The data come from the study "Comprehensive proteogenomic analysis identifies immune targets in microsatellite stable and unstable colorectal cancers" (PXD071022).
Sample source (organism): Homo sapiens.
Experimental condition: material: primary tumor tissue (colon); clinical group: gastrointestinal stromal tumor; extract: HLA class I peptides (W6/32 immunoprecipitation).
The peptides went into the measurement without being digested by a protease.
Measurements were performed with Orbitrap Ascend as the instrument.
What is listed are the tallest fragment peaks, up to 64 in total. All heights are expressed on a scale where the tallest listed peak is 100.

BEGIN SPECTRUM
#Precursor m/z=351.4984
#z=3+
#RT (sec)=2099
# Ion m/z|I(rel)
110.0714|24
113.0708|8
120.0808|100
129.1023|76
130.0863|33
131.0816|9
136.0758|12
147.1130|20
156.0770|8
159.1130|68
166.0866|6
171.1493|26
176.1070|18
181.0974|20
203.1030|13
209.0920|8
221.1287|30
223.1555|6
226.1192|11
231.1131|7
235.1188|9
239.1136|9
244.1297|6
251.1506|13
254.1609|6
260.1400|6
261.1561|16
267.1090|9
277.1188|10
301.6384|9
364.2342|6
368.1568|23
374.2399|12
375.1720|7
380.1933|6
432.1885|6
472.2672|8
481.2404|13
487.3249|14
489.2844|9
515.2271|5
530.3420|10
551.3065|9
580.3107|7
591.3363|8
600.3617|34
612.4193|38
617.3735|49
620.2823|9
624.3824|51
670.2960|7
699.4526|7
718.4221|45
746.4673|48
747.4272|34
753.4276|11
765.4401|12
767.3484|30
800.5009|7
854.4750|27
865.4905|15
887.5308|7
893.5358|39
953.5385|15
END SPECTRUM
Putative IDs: {"IGDPHTHEF": "99%"}
Intensity explained: 16%
Backbone bonds with an ion: 4 of 8
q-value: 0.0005
Protein match: Phospholipid-transporting ATPase ID (ATP8B2, P98198)
Protein positions: 478-486
Taxon: Homo sapiens
Measured neutral mass: 1051.473 Da
Order taken from the database: I1-D3, H5-T6, H7-E8
Assigned peaks: 110.0714 [H immonium], 120.0808 [F immonium], 166.0866 [y1], 277.1188 [y2-18], 375.1720 [y6-18^2+], 432.1885 [y3], 515.2271 [y4-18], 670.2960 [y5], 767.3484 [y6]
Probable co-eluting peptide: VVTEHLINK (3+, m/z 351.54): 147.1130 [y1], 261.1561 [y2], 374.2399 [y3], 487.3249 [y4], 624.3824 [y5], 753.4276 [y6], 854.4750 [y7], 953.5385 [y8]